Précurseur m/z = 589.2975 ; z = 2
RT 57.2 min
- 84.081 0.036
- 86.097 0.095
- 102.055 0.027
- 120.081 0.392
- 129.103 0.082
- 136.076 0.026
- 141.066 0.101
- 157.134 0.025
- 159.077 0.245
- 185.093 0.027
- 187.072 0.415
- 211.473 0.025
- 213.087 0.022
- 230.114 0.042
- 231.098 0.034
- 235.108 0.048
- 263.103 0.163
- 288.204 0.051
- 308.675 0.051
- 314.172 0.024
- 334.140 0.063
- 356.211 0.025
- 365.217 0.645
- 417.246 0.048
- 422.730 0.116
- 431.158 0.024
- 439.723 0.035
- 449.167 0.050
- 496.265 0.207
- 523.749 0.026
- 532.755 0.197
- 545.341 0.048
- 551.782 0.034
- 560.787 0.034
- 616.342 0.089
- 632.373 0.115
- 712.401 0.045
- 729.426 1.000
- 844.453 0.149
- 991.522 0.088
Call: GEFDPSKERL [very strong]
Modifications: none
Formula: C51H80N14O18
Theoretical neutral mass: 1176.5775 Da
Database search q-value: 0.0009
Species: Homo sapiens
Measured neutral mass: 1176.580 Da
Residues the ladder does not order: none
Identified fragments: 729.426: y6 | 365.217: y6^2+ | 187.072: b2 | 120.081: Imm-F | 159.077: a2 | 496.265: y8^2+ | 263.103: internal FD | 844.453: y7 | 422.730: y7^2+ | 632.373: y5 | 86.097: Imm-L/I | 991.522: y8 | 334.140: b3 | 288.204: y2 | 449.167: b4 | 235.108: internal FD-CO | 417.246: y3 | 545.341: y4 | 712.401: y6-NH3 | 84.081: Imm-K-NH3 | 560.787: y9^2+ | 551.782: y9-H2O^2+ | 102.055: Imm-E | 185.093: internal PS | 523.749: b9^2+ | 356.211: y6-H2O^2+ | 431.158: b4-H2O | 213.087: internal DP

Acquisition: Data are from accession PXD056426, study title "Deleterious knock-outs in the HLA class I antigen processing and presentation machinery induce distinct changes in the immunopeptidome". The biological material was derived from Homo sapiens. Recorded for this sample: strain: HAP1; material: cultured cells; extract: HLA class I immunopeptides (W6/32 immunoprecipitation). The peptides under study were measured in the absence of a protease digestion step. Instrument: Q Exactive HF; fragmentation: HCD.